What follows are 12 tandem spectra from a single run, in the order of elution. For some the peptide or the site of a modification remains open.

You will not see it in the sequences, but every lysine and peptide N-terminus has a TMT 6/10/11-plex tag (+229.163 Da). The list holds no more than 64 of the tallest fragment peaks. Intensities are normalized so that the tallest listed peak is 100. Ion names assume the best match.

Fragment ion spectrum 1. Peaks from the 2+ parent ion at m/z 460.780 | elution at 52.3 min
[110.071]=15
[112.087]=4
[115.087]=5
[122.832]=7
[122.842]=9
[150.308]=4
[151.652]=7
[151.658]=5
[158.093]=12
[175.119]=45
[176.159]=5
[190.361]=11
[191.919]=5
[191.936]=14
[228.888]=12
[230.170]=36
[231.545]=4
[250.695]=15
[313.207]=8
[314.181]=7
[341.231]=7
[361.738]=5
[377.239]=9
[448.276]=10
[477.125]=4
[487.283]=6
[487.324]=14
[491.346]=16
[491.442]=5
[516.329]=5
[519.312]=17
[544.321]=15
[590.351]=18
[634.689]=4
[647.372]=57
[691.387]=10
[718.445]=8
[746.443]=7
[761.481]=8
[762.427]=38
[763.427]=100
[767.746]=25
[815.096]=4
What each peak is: y1 +R (175.119) | y6 (544.321) | b1 +F (377.239) | b2 +A (448.276) | b3 +A (519.312) | b4 +A (590.351) | b5 +G (647.372) | b6 +V (746.443) | y1-NH3 (158.093) | y3-NH3 (314.181) | a6 (718.445) | Imm-R-NH3 (112.087) | whole tag (230.170)
Candidate sequences:
- FAAAGVR (likely)

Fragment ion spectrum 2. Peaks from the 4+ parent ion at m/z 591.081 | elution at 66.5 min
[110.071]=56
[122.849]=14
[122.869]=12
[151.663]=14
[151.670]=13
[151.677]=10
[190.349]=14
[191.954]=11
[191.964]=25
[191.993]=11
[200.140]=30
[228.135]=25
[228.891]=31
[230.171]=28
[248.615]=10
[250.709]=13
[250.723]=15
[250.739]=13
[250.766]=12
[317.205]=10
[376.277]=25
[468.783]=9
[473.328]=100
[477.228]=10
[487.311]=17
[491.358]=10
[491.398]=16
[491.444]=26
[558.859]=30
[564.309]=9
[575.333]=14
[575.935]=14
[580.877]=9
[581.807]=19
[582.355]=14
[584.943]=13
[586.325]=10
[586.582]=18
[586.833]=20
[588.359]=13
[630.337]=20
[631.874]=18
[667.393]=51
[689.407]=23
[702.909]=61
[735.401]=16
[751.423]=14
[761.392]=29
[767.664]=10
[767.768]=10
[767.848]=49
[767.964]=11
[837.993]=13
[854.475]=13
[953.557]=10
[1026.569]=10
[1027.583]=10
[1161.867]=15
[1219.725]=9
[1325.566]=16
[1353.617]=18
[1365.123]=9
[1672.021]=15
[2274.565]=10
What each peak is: y1 +K (376.277) | y2 +P (473.328) | y3 +D (588.359) | y4 +T (689.407) | b7 2+ (575.333) | b8 2+ +L (631.874) | b9 2+ +A (667.393) | b10 2+ +A (702.909) | b14 3+ (630.337) | precursor-H2O 4+ (586.582) | precursor-NH3 4+ (586.833) | Imm-H (110.071) | whole tag (230.171)
Candidate sequences:
- KGTESSTLAAMHTDPK (probable)

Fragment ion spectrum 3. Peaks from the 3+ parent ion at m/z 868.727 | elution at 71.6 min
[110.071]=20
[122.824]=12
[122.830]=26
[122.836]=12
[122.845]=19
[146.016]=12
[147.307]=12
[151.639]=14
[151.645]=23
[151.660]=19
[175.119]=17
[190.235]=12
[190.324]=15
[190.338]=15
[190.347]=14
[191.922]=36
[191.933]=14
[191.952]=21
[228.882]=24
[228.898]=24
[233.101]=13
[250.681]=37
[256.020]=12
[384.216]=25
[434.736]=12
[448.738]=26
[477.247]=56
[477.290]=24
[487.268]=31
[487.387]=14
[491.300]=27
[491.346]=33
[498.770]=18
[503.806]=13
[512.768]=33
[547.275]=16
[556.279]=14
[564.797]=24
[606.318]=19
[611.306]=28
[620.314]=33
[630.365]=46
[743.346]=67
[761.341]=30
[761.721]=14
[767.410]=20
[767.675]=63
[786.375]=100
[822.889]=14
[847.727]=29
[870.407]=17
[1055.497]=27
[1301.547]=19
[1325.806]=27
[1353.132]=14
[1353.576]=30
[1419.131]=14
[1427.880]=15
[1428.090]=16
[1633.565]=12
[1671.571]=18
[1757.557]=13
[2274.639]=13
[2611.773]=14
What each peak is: y1 +R (175.119) | y6 (786.375) | b4 (630.365) | b5 2+ +H (384.216) | b6 2+ +E (448.738) | b7 2+ +G (477.247) | b8 2+ +A (512.768) | b9 2+ +S (556.279) | b10 2+ +Q (620.314) | b12 2+ +MD (743.346) | y8-CH4SO (1055.497) | b9-H2O 2+ (547.275) | b10-H2O 2+ (611.306) | Imm-H (110.071)
Candidate sequences:
- IGETHEGASQMDWM(ox)PQEQER (probable)

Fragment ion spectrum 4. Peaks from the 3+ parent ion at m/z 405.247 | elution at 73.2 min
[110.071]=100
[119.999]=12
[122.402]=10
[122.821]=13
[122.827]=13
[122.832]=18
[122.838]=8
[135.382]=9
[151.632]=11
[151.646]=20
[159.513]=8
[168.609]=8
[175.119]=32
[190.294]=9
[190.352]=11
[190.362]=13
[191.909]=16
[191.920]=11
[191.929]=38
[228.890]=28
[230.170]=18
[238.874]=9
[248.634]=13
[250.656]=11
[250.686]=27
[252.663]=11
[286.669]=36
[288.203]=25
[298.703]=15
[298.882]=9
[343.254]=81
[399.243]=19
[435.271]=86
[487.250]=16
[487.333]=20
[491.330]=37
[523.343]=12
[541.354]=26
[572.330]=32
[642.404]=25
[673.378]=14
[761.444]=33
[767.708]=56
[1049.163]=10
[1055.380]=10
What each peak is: y1 +R (175.119) | y2 +I (288.203) | y3 +F (435.271) | y4 +H (572.330) | y4 2+ (286.669) | y5 +T (673.378) | b1 +L (343.254) | b3 +PT (541.354) | b4 +T (642.404) | b3-H2O (523.343) | b5-H2O (761.444) | precursor-H2O 3+ (399.243) | Imm-H (110.071) | whole tag (230.170)
Candidate sequences:
- LPTTHFIR (probable)

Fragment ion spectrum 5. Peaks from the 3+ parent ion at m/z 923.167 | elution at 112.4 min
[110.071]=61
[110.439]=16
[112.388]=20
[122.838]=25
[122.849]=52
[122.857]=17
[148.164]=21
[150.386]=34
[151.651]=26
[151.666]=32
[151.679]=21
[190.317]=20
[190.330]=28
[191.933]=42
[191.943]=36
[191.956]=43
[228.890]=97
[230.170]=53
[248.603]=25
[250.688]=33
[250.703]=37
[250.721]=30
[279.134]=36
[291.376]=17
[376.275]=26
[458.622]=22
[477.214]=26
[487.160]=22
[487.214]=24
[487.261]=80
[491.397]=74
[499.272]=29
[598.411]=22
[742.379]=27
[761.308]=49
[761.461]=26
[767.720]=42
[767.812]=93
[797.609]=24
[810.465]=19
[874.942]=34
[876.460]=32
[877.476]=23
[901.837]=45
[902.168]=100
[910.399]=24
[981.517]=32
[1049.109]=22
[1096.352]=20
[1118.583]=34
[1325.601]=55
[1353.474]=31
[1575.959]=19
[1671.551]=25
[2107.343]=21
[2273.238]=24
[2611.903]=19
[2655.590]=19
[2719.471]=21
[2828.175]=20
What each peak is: y1 +K (376.275) | y5 (810.465) | y7 +GN (981.517) | y8 +H (1118.583) | y11 2+ +HLD (742.379) | b6 (876.460) | b3-CH4SO (499.272) | precursor-CH4SO 3+ (901.837) | Imm-H (110.071) | whole tag (230.170) | precursor-CH4SO 3+ isotope (902.168)
Candidate sequences:
- AM(ox)DITVPVVIHLDHGNYEAAK (probable)

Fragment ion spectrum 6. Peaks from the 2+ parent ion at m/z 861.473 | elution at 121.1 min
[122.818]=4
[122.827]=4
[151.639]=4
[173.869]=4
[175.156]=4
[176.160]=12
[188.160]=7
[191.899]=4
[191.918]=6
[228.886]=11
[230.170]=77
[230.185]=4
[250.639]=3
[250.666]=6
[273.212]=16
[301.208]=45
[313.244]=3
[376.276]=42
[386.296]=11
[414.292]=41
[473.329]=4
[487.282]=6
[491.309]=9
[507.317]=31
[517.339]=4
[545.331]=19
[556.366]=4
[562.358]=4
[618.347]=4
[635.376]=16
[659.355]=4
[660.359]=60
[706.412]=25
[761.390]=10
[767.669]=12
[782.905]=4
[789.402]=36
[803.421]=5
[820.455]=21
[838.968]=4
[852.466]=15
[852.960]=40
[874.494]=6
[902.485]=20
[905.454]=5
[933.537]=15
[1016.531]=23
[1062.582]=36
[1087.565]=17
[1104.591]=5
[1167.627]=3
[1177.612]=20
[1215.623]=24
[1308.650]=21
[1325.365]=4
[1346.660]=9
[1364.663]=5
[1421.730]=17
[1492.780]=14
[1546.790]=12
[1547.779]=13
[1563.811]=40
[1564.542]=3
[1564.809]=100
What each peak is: y1 +K (376.276) | y2 +M (507.317) | y3 +Q (635.376) | y4 +A (706.412) | y5 +N (820.455) | y6 +L (933.537) | y7 +E (1062.582) | y8 +D (1177.612) | y9 +M (1308.650) | y10 +L (1421.730) | b1 +A (301.208) | b2 +L (414.292) | b3 +M (545.331) | b4 +D (660.359) | b5 +E (789.402) | b6 +L (902.485) | b7 +N (1016.531) | b8 +A (1087.565) | b9 +Q (1215.623) | b10 +M (1346.660) | y3-NH3 (618.347) | a1 (273.212) | a2 (386.296) | a3 (517.339) | a6 (874.494) | precursor-H2O 2+ (852.466) | precursor-NH3 2+ (852.960) | whole tag (230.170)
Candidate sequences:
- ALMDELNAQMK (confident)

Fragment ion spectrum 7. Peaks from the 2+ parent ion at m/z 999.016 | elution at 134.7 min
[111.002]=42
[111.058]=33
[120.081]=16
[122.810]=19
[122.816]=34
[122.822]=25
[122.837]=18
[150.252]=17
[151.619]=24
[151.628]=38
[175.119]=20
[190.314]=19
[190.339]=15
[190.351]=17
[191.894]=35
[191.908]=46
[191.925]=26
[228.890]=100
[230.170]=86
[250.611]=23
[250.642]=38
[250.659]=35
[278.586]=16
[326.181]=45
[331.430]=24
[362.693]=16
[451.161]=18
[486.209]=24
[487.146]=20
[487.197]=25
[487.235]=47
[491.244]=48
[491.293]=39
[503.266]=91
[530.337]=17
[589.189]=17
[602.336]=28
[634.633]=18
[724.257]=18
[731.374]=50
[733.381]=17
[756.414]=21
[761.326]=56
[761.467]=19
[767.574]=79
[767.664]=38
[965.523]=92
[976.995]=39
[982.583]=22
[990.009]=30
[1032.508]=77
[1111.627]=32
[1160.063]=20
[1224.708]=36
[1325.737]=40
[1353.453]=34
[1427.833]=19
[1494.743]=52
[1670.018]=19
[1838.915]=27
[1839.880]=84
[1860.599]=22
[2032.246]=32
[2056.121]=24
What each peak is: y1 +R (175.119) | y8 (965.523) | y13 (1494.743) | b3 +GTD (503.266) | b4 +V (602.336) | b5 +E (731.374) | b8 +VSD (1032.508) | y3-NH3 (326.181) | precursor-H2O 2+ (990.009) | Imm-F (120.081) | whole tag (230.170)
Candidate sequences:
- GTDVEVSDLFFNTPAR (likely)

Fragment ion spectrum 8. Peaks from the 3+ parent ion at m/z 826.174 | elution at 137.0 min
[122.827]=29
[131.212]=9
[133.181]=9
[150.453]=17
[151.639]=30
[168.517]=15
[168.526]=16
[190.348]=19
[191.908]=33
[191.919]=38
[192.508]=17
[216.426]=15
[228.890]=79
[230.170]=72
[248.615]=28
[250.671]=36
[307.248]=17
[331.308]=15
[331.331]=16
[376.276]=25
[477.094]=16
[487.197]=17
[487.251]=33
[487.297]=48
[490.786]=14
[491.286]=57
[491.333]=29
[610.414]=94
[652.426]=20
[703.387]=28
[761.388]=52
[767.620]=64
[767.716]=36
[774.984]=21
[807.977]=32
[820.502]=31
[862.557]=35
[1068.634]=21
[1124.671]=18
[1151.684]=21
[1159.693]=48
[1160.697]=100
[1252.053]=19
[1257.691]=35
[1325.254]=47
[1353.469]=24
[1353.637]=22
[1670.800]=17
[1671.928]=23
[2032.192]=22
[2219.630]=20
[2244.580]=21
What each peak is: y1 +K (376.276) | y3 +YL (652.426) | y5 +PI (862.557) | y6 2+ +K (610.414) | b5 (703.387) | b10 (1257.691) | b11 2+ +K (807.977) | precursor-NH3 3+ (820.502) | whole tag (230.170)
Candidate sequences:
- ISGTDILVNDKPIYLK (possible)

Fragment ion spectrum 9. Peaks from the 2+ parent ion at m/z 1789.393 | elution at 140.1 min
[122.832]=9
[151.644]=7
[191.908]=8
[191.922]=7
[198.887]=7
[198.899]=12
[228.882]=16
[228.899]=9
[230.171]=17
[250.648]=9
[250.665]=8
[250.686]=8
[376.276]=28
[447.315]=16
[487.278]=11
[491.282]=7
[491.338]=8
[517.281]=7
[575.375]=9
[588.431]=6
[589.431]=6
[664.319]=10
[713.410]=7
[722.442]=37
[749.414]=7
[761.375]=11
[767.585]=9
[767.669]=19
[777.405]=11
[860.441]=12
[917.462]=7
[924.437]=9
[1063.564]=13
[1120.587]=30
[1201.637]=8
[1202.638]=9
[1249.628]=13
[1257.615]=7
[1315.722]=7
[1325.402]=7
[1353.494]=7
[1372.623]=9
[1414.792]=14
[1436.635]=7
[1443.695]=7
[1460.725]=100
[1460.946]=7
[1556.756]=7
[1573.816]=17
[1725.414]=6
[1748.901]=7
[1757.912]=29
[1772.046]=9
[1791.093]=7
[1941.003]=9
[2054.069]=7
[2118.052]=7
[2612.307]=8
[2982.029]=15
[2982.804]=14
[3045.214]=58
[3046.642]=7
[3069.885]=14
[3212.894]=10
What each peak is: y1 +K (376.276) | y2 +A (447.315) | y3 +Q (575.375) | y4 +F (722.442) | y7 +PED (1063.564) | y8 +G (1120.587) | y9 +E (1249.628) | y11 +PN (1460.725) | y12 +L (1573.816) | y14 +AL (1757.912) | b3 +SAE (517.281) | b4 +M(ox) (664.319) | b5 +I (777.405) | b6 +M(ox) (924.437) | b11 (1436.635) | b18 (2118.052) | b23 (2612.307) | y11-NH3 (1443.695) | y16-NH3 (1941.003) | b5-CH4SO (713.410) | b6-CH4SO (860.441) | b7-CH4SO (917.462) | b11-CH4SO (1372.623) | b13-CH4SO (1556.756) | b18-CH4SO (2054.069) | whole tag (230.171)
Candidate sequences:
- SAEM(ox)IM(ox)GPQDDIATVALLPNEGPEDFQAK (confident)

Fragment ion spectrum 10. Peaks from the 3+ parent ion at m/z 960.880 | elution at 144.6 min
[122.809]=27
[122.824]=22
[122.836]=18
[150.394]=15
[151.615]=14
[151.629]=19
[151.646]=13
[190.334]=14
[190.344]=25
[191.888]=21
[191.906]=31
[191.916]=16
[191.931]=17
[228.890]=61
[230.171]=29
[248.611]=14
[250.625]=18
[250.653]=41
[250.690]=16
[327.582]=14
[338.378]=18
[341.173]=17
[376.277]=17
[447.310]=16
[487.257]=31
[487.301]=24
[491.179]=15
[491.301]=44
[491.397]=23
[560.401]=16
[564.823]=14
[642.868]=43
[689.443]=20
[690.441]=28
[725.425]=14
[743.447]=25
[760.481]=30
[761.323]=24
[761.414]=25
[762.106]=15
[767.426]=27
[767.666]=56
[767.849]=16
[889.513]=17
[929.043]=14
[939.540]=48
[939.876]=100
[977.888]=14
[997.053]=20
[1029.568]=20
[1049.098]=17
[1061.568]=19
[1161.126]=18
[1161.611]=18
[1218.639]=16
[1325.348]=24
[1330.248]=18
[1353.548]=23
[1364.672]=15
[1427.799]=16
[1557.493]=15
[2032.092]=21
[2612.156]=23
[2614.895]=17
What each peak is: y1 +K (376.277) | y2 +A (447.310) | y3 +I (560.401) | y4 +E (689.443) | y5 +A (760.481) | y6 +E (889.513) | y9 +EEA (1218.639) | b17 2+ (1161.126) | y5-NH3 (743.447) | b8-NH3 2+ (642.868) | precursor-CH4SO 3+ (939.540) | whole tag (230.171) | precursor-CH4SO 3+ isotope (939.876)
Candidate sequences:
- M(ox)LSKPAAQFTLEEAEAEIAK (likely)

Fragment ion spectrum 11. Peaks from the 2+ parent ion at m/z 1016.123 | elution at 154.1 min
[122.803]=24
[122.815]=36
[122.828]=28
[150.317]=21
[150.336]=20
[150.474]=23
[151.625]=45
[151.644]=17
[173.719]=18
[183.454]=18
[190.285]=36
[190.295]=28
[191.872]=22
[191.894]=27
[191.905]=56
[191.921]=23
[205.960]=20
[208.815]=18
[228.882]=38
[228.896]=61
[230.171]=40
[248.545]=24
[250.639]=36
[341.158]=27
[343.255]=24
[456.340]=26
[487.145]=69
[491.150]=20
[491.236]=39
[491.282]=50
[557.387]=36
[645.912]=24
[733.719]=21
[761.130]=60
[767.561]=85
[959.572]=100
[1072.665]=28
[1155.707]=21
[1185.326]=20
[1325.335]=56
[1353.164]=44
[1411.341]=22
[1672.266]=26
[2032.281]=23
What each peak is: y6 (959.572) | y8 +PV (1155.707) | b1 +L (343.255) | b2 +L (456.340) | b3 +T (557.387) | b8 (1072.665) | whole tag (230.171)
Candidate sequences:
- LLTFTAPVPPIFEK (possible)

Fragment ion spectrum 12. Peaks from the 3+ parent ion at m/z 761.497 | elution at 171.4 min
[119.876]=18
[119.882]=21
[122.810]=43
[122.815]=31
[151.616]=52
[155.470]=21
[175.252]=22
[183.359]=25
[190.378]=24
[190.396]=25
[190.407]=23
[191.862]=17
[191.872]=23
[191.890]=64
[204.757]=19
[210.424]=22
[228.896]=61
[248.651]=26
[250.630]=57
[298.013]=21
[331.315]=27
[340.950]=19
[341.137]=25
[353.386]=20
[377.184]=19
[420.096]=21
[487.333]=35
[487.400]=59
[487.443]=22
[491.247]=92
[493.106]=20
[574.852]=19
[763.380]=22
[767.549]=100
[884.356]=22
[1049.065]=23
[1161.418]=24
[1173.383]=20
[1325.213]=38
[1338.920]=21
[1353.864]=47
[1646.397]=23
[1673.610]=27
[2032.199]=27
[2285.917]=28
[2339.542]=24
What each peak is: nothing assigned
Candidate sequences: unknown

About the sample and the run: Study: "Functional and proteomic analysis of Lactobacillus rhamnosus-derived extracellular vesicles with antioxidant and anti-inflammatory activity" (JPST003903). Species: Lacticaseibacillus rhamnosus. The study compares the proteomes of naturally secreted extracellular vesicles (EVs) and artificially generated cell-derived vesicles (CDVs) from a water kefir isolate of Lactobacillus rhamnosus. The vesicle types were also compared in antioxidant and anti-inflammatory cell assays. Six samples were TMT 6-plex labelled and pooled into one LC-MS/MS run. Sample details: strain: BS-Pro-8 (KCTC 15876BP); material: bacterial vesicles (extracellular vesicles and cell-derived vesicles, pooled); method: TMT 6-plex, nano-LC C18, Orbitrap Exploris 480; tmt channels: extracellular vesicles and cell-derived vesicles. The digest was prepared with trypsin. MS/MS fragmentation: HCD.